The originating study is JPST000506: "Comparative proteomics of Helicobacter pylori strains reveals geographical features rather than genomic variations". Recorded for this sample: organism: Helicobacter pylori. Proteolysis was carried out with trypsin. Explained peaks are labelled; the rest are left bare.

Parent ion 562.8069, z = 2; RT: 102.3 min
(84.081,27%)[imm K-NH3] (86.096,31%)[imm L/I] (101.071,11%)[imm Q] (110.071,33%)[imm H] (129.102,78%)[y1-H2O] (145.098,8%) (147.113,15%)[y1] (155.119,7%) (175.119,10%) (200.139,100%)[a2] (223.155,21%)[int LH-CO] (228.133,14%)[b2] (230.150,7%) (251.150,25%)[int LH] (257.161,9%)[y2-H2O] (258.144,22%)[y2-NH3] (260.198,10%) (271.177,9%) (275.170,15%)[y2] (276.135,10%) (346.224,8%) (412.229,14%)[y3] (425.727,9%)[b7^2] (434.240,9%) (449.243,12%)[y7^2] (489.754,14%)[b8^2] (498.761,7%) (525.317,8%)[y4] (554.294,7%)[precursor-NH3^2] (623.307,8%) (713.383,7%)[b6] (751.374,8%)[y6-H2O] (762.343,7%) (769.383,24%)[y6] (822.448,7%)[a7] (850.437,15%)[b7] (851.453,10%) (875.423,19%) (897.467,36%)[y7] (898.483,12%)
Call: [+57.0215]-GLKDELHQK
ID confidence: 60%